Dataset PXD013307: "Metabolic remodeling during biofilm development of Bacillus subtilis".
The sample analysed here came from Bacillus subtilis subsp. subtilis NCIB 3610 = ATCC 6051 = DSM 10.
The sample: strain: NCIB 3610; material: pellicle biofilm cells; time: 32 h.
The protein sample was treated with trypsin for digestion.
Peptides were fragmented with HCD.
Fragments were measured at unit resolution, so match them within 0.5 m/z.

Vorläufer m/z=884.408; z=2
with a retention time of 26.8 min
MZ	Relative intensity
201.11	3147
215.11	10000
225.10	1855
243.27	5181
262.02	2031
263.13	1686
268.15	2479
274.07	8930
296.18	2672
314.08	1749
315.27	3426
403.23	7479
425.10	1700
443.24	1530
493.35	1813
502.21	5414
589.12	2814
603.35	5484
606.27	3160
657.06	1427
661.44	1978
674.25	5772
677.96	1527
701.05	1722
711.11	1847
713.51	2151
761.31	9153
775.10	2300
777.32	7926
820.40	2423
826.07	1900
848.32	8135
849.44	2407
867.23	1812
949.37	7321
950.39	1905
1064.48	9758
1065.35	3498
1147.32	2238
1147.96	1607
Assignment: ELAENM(ox)DTSSATVEVR
Estimated confidence: high, 99%
Modifications: oxidation on M6; Elemental formula: C70H118N20O31S; Theoretical neutral mass: 1766.7993 Da; Intensity explained: 66%; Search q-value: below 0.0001; Source protein: GTP cyclohydrolase FolE2 (folE2, P94398); Residues: 120-135
What each peak is:
274.07 → y2
403.23 → y3
502.21 → y4
603.35 → y5
674.25 → y6
761.31 → y7
848.32 → y8
949.37 → y9
1064.48 → y10
606.27 → y11++
314.08 → b3
443.24 → b4
225.10 → b2-H2O
296.18 → b3-H2O
425.10 → b4-H2O
1147.32 → b11-H2O
215.11 → a2
849.44 → y8 13C
950.39 → y9 13C
1065.35 → y10 13C